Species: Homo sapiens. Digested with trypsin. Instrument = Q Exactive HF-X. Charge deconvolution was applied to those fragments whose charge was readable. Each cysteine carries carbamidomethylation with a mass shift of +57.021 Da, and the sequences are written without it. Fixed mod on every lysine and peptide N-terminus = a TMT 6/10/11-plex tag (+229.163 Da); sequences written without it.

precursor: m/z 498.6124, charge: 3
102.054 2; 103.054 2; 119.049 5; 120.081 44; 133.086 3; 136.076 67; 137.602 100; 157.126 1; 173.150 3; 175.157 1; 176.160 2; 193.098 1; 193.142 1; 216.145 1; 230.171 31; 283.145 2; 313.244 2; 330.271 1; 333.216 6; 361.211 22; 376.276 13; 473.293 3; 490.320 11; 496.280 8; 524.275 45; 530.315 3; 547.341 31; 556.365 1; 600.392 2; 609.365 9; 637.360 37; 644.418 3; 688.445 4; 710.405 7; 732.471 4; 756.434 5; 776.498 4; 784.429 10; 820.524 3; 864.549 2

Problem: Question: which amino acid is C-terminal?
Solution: Lysine [K].

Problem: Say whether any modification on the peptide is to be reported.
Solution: No, nothing to report.

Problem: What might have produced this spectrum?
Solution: MYLFYGNK
Probability correct: 99%

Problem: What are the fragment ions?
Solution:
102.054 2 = ?; 103.054 2 = ?; 119.049 5 = ?; 120.081 44 = Imm-F; 133.086 3 = ?; 136.076 67 = Imm-Y; 137.602 100 = ?; 157.126 1 = ?; 173.150 3 = ?; 175.157 1 = ?; 176.160 2 = ?; 193.098 1 = ?; 193.142 1 = ?; 216.145 1 = ?; 230.171 31 = whole tag; 283.145 2 = ?; 313.244 2 = ?; 330.271 1 = ?; 333.216 6 = a1+; 361.211 22 = b1+; 376.276 13 = y1+; 473.293 3 = y2-NH3+; 490.320 11 = y2+; 496.280 8 = a2+; 524.275 45 = b2+; 530.315 3 = y3-NH3+; 547.341 31 = y3+; 556.365 1 = ?; 600.392 2 = ?; 609.365 9 = a3+; 637.360 37 = b3+; 644.418 3 = ?; 688.445 4 = ?; 710.405 7 = y4+; 732.471 4 = ?; 756.434 5 = a4+; 776.498 4 = ?; 784.429 10 = b4+; 820.524 3 = ?; 864.549 2 = ?